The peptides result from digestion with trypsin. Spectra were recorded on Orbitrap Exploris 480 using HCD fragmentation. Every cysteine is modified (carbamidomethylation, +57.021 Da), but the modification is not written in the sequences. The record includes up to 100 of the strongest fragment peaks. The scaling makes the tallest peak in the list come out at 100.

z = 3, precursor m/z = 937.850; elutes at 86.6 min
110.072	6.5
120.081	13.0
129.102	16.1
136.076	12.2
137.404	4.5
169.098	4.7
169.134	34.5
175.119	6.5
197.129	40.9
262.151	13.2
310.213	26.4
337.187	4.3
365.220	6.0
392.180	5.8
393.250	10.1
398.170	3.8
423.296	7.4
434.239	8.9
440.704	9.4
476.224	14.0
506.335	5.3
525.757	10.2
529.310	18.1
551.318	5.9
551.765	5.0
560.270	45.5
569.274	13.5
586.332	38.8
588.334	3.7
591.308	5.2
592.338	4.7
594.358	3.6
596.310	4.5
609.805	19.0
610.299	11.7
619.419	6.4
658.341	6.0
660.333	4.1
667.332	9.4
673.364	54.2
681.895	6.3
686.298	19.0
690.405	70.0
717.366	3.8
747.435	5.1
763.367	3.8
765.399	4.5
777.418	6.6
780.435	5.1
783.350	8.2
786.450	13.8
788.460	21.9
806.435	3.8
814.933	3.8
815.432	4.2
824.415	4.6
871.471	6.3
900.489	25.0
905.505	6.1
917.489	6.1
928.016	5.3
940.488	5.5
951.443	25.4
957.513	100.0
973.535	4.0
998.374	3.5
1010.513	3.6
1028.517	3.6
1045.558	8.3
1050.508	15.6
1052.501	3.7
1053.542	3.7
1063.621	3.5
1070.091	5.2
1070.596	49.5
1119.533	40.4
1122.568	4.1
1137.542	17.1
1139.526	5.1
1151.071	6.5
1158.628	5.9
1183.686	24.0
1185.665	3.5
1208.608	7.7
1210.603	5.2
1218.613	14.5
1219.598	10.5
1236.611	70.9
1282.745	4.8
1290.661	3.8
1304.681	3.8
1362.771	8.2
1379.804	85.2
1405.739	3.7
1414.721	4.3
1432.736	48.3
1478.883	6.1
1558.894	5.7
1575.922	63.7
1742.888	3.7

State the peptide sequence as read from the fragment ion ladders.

The precursor is at m/z 937.850, its charge is 3+, and its neutral mass is 2810.528 Da.

y series from the C-terminal end, starting value H2O + H+ (19.018):
y1 175.119: +156.101 = R
y2 262.151: +87.032 = S
y(n) 529.310: +267.159 = an unassigned stretch
y(n) 586.332: +57.022 = G
y(n) 673.364: +87.032 = S
y(n) 786.450: +113.086 = L/I
y(n) 900.489: +114.039 = N
y(n) 957.513: +57.024 = G
y(n) 1070.596: +113.083 = L/I
y(n) 1183.686: +113.090 = L/I
y(n) 1282.745: +99.059 = V
y(n) 1379.804: +97.059 = P
y(n) 1478.883: +99.079 = V
y(n) 1575.922: +97.039 = P
Interval from the last y ion to the full peptide (MH+): 1235.61 = an unassigned stretch

b series | from N-terminus | start H+ (1.007):
b(n) 686.298: +685.291 = an unassigned stretch
b(n) 783.350: +97.052 = P
b(n) 951.443: +168.093 = maybe A + P; order not shown
b(n) 1050.508: +99.065 = V
b(n) 1137.542: +87.034 = S
b(n) 1236.611: +99.069 = V
b(n) 1432.736: +196.125 = maybe P + V; order not shown

Result: <685.291>P<168.093>VSVPVPVLLGNLSG<267.159>SR, incomplete where a mass is shown. Each L may be isoleucine.

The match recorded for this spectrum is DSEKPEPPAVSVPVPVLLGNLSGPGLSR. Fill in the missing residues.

DSEKPE accounts for the 685.291 gap (calc. 685.292).
PA accounts for the 168.093 gap (calc. 168.090).
PGL accounts for the 267.159 gap (calc. 267.158).
The whole peptide comes to 2810.518 Da, against 2810.528 measured.

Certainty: confident
Fragment ions:
y10	957.513
y14	1379.804
b12	1236.611
y14++	690.405
y16	1575.922
y7	673.364
y11	1070.596
b14	1432.736
b11-H2O++	560.270
internal VP	197.129
b11-H2O	1119.533
y6	586.332
internal VP-CO	169.134
internal PVL	310.213
b9	951.443
y9	900.489
y12	1183.686
y16++	788.460
b6	686.298
b12-H2O++	609.805
y5	529.310
b11	1137.542
b10	1050.508
b12-H2O	1218.613
b9++	476.224
y8	786.450
b11++	569.274
y2	262.151
b12-NH3++	610.299
b12-NH3	1219.598
b10++	525.757
internal VPVP	393.250
b13++	667.332
b8++	440.704
b7	783.350
y14-NH3	1362.771
a12	1208.608
internal PVLL	423.296
y1	175.119
internal PVPVLL	619.419
b17++	871.471
y14-NH3++	681.895
y15	1478.883
internal PPAV	365.220
internal PPAVSV	551.318
b7++	392.180
y16-NH3	1558.894
y10-NH3	940.488
b18++	928.016
internal PVPVL	506.335
b21++	1070.091
y13	1282.745
y12++	592.338
internal PA	169.098
b15++	765.399
b14-H2O	1414.721
y7++	337.187
b16++ isotope	815.432
b16++	814.933
internal PVLLGN	594.358
y22++	1063.621